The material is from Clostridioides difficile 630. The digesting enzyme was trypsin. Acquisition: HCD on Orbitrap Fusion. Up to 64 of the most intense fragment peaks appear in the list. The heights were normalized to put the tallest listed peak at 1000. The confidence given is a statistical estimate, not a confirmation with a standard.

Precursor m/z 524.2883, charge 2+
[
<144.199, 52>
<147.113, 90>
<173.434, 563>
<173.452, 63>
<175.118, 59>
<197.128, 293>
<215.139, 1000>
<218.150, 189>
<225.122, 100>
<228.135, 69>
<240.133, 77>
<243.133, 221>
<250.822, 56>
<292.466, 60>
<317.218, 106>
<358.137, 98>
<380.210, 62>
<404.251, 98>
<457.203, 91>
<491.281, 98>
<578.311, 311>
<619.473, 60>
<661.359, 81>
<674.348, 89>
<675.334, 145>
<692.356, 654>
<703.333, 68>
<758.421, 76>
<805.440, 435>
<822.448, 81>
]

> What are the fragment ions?
y1 at 147.11 | y2 at 218.15 | y3 at 317.22 | y4 at 404.25 | y5 at 491.28 | y6 at 578.31 | y7 at 692.36 | y8 at 805.44 | b2 at 243.13 | y7-H2O at 674.35 | y7-NH3 at 675.33 | b2-H2O at 225.12 | a2 at 215.14 | internal IN at 228.14

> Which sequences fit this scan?
EIINSSSVAK
Confidence: 99%
Other contenders: none

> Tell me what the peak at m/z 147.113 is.
The peak at m/z 147.113 comes from y1, that is, the last residue (K), charge 1+.

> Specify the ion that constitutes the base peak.
The peak at m/z 215.139 belongs to a2, i.e. the first 2 residues (EI), charge 1+, minus CO.

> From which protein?
RNA polymerase sigma factor (sigA2, Q18C16), residues 50 to 59.